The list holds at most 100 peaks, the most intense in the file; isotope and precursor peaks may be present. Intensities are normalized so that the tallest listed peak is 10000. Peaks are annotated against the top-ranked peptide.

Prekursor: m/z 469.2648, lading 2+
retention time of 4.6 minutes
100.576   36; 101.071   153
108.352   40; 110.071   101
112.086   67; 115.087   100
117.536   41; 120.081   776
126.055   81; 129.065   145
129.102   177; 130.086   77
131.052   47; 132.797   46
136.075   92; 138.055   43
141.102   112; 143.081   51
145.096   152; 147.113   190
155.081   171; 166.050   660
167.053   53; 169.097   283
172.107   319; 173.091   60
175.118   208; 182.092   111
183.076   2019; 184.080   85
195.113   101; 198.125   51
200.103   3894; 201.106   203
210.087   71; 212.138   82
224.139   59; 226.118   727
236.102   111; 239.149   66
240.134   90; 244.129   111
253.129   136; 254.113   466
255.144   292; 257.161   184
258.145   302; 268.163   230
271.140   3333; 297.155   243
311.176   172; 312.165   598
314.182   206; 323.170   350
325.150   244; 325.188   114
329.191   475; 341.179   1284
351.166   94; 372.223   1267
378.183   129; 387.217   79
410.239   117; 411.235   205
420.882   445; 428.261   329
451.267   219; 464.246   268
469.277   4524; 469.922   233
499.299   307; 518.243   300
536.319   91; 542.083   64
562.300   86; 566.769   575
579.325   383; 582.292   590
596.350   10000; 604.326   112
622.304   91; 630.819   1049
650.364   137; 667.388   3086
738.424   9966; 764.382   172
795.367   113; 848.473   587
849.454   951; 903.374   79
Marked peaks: y1 at 175.118, y3 at 329.191, y4 at 428.261, y5 at 499.299, y6 at 596.350, y7 at 667.388, y8 at 738.424, b2 at 200.103, b3 at 271.140, y2-NH3 at 255.144, y3-NH3 at 312.165, y4-NH3 at 411.235, y6-NH3 at 579.325, y7-NH3 at 650.364, y9-NH3 at 849.454, b2-H2O at 182.092, b2-NH3 at 183.076, b3-H2O at 253.129, b3-NH3 at 254.113, b4-NH3 at 325.150, a2 at 172.107, internal AA-CO at 115.087, internal AP-CO at 141.102, internal AA at 143.081, internal GP at 155.081, internal AP at 169.097, internal AAP at 240.134, internal PAV at 268.163, internal PAVG at 325.188, immonium Q at 101.071, immonium R-NH3 at 112.086, b2-NH3 iso1 at 184.080, b2 iso1 at 201.106
Interpretation: AQAAPAVGPR
Certainty: 99%
Modified residues: none
Chemical formula: C40H68N14O12
Monoisotopic mass: 936.5141 Da
Precursor error: +1.0 ppm
Share of listed intensity explained: 68%
Cleavages seen: 7 of 9
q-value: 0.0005

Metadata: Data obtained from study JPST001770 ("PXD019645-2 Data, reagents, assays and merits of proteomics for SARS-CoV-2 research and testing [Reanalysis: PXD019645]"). enzyme=trypsin. Instrument for these spectra: Orbitrap Fusion Lumos.